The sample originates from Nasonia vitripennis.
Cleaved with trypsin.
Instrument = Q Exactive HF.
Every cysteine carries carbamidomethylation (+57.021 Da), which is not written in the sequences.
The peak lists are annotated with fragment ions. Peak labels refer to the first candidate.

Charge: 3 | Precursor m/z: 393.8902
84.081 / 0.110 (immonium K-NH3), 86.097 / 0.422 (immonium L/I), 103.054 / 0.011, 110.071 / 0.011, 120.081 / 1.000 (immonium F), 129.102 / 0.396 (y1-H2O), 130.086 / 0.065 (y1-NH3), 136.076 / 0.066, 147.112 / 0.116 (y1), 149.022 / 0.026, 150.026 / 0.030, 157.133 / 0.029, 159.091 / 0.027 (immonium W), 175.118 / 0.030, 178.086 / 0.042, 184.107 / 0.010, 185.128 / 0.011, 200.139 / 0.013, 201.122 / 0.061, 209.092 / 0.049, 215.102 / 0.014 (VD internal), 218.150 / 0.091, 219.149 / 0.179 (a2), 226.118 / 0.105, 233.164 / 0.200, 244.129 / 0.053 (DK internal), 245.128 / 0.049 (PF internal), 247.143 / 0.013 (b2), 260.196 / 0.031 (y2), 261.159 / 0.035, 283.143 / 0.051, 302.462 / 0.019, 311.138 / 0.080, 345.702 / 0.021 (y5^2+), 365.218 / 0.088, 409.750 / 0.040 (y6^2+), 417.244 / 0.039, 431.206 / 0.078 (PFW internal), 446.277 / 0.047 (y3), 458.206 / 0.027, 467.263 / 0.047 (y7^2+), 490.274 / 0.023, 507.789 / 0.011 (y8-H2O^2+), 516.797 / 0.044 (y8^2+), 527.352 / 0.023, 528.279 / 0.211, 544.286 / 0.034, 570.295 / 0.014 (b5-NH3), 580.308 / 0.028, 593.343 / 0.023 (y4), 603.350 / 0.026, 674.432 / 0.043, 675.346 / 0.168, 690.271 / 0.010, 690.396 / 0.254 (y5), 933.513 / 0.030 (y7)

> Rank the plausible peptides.
FVDKPFWLK
Est. probability: 99%

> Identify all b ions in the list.
b2.

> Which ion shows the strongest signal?
mz=120.081; ion=immonium F; description=the immonium ion of phenylalanine

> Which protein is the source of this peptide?
Uncharacterized protein (100118362, A0A7M6W5S0), residues 31 to 39.